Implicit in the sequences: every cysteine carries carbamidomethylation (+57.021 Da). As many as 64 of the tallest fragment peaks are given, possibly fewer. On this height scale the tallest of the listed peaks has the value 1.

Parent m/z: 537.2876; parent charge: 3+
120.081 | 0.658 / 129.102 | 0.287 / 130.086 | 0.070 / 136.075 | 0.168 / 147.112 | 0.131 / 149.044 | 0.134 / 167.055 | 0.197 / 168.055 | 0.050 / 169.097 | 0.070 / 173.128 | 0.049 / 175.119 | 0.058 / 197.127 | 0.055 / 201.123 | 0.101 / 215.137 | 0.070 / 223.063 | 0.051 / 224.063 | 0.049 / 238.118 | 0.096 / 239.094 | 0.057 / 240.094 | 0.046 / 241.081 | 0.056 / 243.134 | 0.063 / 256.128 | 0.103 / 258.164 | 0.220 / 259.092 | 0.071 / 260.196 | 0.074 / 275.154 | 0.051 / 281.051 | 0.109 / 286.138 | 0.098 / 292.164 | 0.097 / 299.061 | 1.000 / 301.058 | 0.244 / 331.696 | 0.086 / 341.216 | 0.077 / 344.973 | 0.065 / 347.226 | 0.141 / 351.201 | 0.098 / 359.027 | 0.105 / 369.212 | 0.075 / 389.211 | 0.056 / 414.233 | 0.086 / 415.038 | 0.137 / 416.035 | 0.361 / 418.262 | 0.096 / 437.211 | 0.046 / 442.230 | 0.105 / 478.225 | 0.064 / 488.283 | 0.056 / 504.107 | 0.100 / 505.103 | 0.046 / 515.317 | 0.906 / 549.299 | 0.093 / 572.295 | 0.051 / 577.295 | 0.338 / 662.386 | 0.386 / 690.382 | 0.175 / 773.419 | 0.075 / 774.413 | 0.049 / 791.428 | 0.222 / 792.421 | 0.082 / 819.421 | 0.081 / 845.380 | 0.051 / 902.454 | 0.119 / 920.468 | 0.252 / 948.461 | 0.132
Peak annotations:
- 147.11: y1
- 260.20: y2
- 347.23: y3
- 418.26: y4
- 515.32: y5
- 258.16: y5^2
- 662.39: y6
- 331.70: y6^2
- 791.43: y7
- 920.47: y8
- 292.16: b2
- 478.23: b4
- 577.30: b5
- 690.38: b6
- 819.42: b7
- 948.46: b8
- 129.10: y1-H2O
- 130.09: y1-NH3
- 201.12: y4-NH3^2
- 773.42: y7-H2O
- 902.45: y8-H2O
- 549.30: a5
- 169.10: int PA
- 215.14: int IE-CO
- 238.12: int PAS-H2O
- 241.08: int EE-H2O
- 243.13: int IE
- 256.13: int PAS
- 259.09: int EE
- 286.14: int GEV
- 369.21: int PASL
- 414.23: int KGEV
- 120.08: immonium F
- 136.08: immonium Y
Best match: YKGEVIEEFPASLK [0.99]
Theoretical neutral mass: 1608.8399 Da
Explained intensity: 61%
Stretches of unproven order: Y1-K2, G3-E4

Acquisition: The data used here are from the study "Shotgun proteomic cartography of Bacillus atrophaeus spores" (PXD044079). The analysed material came from Bacillus atrophaeus ATCC 9372. The sample: strain: ATCC 9372; material: spores; extract: SDS-PAGE single band, trypsin digest. Enzyme: trypsin. MS used: Q Exactive HF.